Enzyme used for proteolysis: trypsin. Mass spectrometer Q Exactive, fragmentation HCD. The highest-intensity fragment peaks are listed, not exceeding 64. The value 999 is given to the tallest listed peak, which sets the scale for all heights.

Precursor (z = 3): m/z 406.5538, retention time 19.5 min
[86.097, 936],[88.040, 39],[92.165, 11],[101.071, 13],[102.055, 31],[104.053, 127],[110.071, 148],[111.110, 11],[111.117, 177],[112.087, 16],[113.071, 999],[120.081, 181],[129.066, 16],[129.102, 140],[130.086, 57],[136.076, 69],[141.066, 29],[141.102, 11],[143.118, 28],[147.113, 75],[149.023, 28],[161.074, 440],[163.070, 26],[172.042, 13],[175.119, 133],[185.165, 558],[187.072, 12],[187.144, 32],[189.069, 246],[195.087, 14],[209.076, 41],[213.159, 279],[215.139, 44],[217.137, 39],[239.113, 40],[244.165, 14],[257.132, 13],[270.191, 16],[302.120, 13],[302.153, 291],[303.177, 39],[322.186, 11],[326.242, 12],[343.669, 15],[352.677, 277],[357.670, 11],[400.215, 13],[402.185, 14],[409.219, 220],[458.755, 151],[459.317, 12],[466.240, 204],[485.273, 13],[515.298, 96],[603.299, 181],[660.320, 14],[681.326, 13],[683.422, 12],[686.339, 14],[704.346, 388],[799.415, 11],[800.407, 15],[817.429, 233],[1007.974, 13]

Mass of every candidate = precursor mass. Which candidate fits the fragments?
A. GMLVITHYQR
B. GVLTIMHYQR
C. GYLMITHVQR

(A)
Matches among the b and y ions: 12 for A, 5 for B and 2 for C.

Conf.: 0.99
What each peak is: imm L/I = 86.097, imm Q = 101.071, imm M = 104.053, imm H = 110.071, imm R-NH3 = 112.087, imm Y = 136.076, a(2) = 161.074, y(1) = 175.119, int. LV-CO = 185.165, int. IT-CO = 187.144, b(2) = 189.069, int. LV = 213.159, int. IT = 215.139, int. TH = 239.113, b(3) = 302.153, y(2) = 303.177, int. LVI = 326.242, y(5)-H2O^2+ = 343.669, y(5)^2+ = 352.677, y(6)-H2O^2+ = 400.215, y(6)^2+ = 409.219, y(7)^2+ = 458.755, y(3) = 466.240, y(8)^2+ = 515.298, y(4) = 603.299, y(5)-H2O = 686.339, y(5) = 704.346, y(6)-H2O = 799.415, y(6)-NH3 = 800.407, y(6) = 817.429